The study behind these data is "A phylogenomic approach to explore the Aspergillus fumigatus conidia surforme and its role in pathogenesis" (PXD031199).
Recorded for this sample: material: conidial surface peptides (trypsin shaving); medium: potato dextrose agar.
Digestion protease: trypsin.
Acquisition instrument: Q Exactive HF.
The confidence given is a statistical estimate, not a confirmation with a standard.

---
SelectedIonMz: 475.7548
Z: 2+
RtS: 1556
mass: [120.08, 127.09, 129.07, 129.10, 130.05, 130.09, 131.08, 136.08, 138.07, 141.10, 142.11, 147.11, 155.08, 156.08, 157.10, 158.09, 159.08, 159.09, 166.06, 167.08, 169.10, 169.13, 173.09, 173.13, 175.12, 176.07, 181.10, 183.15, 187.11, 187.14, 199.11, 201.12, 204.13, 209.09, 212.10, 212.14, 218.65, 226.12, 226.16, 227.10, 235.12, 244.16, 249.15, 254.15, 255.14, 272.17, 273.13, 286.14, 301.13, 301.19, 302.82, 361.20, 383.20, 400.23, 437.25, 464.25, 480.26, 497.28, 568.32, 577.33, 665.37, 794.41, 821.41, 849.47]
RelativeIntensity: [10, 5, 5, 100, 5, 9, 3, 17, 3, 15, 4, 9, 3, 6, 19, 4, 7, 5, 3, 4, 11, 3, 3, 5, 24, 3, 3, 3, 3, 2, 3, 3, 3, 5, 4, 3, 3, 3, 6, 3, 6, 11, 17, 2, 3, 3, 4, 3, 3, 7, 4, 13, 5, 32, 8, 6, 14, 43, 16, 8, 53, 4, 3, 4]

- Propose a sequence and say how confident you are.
  GVEPAPPGAR
Conf.: 99%
Lower-ranked matches: none found

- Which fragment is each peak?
  175.12 → y1
400.23 → y4
497.28 → y5
249.15 → y5²⁺
568.32 → y6
665.37 → y7
794.41 → y8
157.10 → b2
286.14 → b3
158.09 → y1-NH3
383.20 → y4-NH3
480.26 → y5-NH3
129.10 → a2
127.09 → internal PG-CO
129.07 → internal GA
141.10 → internal PA-CO
155.08 → internal PG
169.10 → internal PA
199.11 → internal EP-CO
209.09 → internal EP-H2O
226.12 → internal PGA
227.10 → internal EP

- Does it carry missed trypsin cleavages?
  No, none.